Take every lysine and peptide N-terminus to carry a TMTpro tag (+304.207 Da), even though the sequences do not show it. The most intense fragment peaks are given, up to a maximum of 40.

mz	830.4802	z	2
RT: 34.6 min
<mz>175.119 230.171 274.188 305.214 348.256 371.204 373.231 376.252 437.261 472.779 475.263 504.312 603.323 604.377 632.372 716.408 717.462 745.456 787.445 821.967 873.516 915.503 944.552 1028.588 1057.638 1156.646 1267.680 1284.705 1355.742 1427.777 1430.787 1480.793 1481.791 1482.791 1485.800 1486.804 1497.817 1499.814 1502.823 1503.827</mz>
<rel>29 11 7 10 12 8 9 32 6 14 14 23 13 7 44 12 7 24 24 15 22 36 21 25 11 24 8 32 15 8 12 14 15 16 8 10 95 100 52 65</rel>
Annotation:
  175.119 y(1)
  274.188 y(2)
  475.263 y(4)
  603.323 y(5)
  716.408 y(6)
  787.445 y(7)
  915.503 y(8)
  1028.588 y(9)
  1156.646 y(10)
  1284.705 y(11)
  376.252 b(1)
  504.312 b(2)
  632.372 b(3)
  745.456 b(4)
  873.516 b(5)
  944.552 b(6)
  1057.638 b(7)
  371.204 y(3)-NH3
  1267.680 y(11)-NH3
  348.256 a(1)
  604.377 a(3)
  717.462 a(4)
  821.967 parent-NH3 2+
  305.214 intact tag
Possible identities:
- AQQIQALQSNVR (99%)
Monoisotopic mass: 1658.9389 Da | Precursor error: +4.2 ppm | Protein's organism: Mus musculus

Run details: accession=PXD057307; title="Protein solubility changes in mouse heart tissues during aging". Sample source (organism): Mus musculus. The study examines how protein solubility changes in mouse heart tissue with aging, profiling soluble and insoluble protein fractions. Samples from different ages were labeled with 18-plex TMT, pooled and fractionated, so each run holds all conditions. Sample details: material: heart tissue; fraction: 40. The digest was prepared with trypsin. Fragmentation was carried out by HCD, with Q Exactive HF as the instrument.